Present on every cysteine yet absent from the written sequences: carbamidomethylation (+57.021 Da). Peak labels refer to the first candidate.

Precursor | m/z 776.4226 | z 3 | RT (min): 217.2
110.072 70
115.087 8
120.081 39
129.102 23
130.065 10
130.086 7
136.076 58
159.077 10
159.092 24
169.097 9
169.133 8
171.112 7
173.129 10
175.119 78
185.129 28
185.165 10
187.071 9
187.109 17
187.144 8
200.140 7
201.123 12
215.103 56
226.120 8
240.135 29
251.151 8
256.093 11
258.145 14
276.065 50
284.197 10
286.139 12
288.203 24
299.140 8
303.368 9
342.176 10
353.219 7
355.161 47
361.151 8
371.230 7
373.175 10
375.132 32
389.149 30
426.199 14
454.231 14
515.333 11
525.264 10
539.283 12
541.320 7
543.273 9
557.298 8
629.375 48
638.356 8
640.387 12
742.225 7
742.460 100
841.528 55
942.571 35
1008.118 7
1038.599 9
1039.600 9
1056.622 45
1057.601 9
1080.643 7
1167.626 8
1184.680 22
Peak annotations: int AS at 159.077 | int VA at 171.112 | int TV-28 at 173.129 | y1 at 175.119 | int AL at 185.129 | int DA at 187.071 | a2 at 187.109 | int TV at 201.123 | b2 at 215.103 | a3 at 258.145 | int CD at 276.065 | int VAL at 284.197 | b3 at 286.139 | y2 at 288.203 | int INN at 342.176 | b4-18 at 355.161 | int SVAL at 371.230 | b4 at 373.175 | int VCD at 375.132 | int CDL at 389.149 | b5-18 at 454.231 | y4 at 515.333 | b6-18 at 525.264 | b6 at 543.273 | y5 at 629.375 | b7-18 at 638.356 | y11-18(2+) at 640.387 | y6 at 742.460 | y7 at 841.528 | y8 at 942.571 | y9-18 at 1038.599 | y9-17 at 1039.600 | y9 at 1056.622 | y10 at 1184.680
Best match: VDASVALVCDLQNTVINNLIR 99%
Mods: only the fixed ones; Molecular formula: C99H171N29O33S; Matched intensity: 66%; Source protein: Short/branched chain specific acyl-CoA dehydrogenase, mitochondrial (ACADSB, A0ABI7X857); Species: Felis catus; Precursor neutral mass: 2326.246 Da; Order not fixed by the main ion series: V1-D2, V5-A6, L7-L11, N18-L19

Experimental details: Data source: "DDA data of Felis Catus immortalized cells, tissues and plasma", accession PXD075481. Organism: Felis catus. Sample conditions: material: brain tissue; health: healthy. Protein cleavage by trypsin. Instrument = Q Exactive HF; fragmentation = HCD.